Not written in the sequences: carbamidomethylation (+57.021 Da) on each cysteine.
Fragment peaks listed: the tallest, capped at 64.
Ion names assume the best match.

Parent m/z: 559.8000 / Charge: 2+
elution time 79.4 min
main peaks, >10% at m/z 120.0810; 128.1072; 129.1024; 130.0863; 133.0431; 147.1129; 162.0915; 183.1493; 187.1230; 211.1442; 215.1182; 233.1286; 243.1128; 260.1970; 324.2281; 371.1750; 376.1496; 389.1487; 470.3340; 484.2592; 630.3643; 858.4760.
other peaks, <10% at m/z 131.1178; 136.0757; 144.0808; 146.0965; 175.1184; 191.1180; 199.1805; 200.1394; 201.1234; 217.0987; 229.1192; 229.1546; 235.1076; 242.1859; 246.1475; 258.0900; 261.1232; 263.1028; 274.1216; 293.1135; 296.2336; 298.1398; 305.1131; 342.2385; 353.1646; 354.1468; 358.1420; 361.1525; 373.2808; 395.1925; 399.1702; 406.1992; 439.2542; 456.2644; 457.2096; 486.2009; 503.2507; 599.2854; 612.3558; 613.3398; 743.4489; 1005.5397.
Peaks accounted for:
120.0810 imm F
129.1024 y1-H2O
130.0863 y1-NH3
133.0431 imm C(cam)
147.1129 y1
183.1493 int(PL-CO)
201.1234 int(DL-CO)
211.1442 int(PL)
229.1192 int(DL)
233.1286 a2
235.1076 int(FD-CO)
242.1859 y2-H2O
243.1128 b2-H2O
258.0900 int(CP)
260.1970 y2
261.1232 b2
263.1028 int(FD)
274.1216 int(LC)
324.2281 int(PLL)
358.1420 b3-H2O
371.1750 int(LCP)
373.2808 y3
376.1496 b3
389.1487 int(DLC)
470.3340 y4
484.2592 int(LCPL)
486.2009 int(DLCP)
613.3398 y5-NH3
630.3643 y5
743.4489 y6
858.4760 y7
1005.5397 y8
Putative IDs:
- (ac)-AFDLCPLLK	90%
Precursor mass error: +1.1 ppm | Share of listed intensity explained: 77% | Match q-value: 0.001 | Order not fixed by the main ion series: none

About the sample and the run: Digest: trypsin. These are HCD spectra acquired on Q Exactive.